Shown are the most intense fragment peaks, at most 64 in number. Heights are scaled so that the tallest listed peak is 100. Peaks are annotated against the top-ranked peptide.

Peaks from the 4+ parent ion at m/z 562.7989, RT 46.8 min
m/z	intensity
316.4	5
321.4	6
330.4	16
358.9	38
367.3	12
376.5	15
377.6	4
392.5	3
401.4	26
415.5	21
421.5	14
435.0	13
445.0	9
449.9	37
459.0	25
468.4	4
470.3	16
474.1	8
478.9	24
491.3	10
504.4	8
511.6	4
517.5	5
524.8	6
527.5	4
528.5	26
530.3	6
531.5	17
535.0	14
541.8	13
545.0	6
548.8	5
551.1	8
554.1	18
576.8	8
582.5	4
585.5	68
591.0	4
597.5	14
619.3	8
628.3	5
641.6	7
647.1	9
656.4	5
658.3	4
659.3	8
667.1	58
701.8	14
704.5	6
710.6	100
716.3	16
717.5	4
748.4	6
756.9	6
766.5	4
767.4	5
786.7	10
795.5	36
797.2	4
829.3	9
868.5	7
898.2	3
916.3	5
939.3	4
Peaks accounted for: 710.6 -> y10²⁺ | 585.5 -> y8²⁺ | 667.1 -> y9²⁺ | 358.9 -> b4²⁺ | 795.5 -> y12²⁺ | 528.5 -> y7²⁺ | 459.0 -> b6²⁺ | 478.9 -> y6²⁺ | 415.5 -> b5²⁺ | 531.5 -> b7-H2O²⁺ | 330.4 -> b3²⁺ | 716.3 -> b4 | 376.5 -> y1 | 597.5 -> b8²⁺ | 421.5 -> y5²⁺ | 367.3 -> b1 | 647.1 -> b9²⁺ | 504.4 -> y2 | 659.3 -> b3 | 641.6 -> y3 | 530.3 -> b2 | 704.5 -> b10²⁺ | 377.6 -> y1 isotope
Putative peptide: (tmt)-HYEGLSYNVDSLHQK(tmt) 0.99
PTMs: a TMT 6/10/11-plex tag on the N-terminus and a TMT 6/10/11-plex tag on K15
Precursor error: -1.1 ppm
Explained intensity: 62%
Bond coverage: 13 of 14
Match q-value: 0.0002
Protein: Disintegrin and metalloproteinase domain-containing protein 10 (ADAM10, O14672)
Taxon: Homo sapiens
Observed mass: 2247.166 Da
Order not fixed by the main ion series: S11-L12

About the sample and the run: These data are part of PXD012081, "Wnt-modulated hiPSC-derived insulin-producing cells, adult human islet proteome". Material from Homo sapiens was analysed. Sample details: run type: fraction series; material: hiPSC-derived pancreatic endocrine cells and adult pancreatic islets (mixed in TMT pool); extract: basic pH reversed-phase peptide fraction. Proteins were digested with trypsin. MS2 spectra: CID, acquired on Orbitrap Fusion. Fragment tolerance: 0.5 m/z.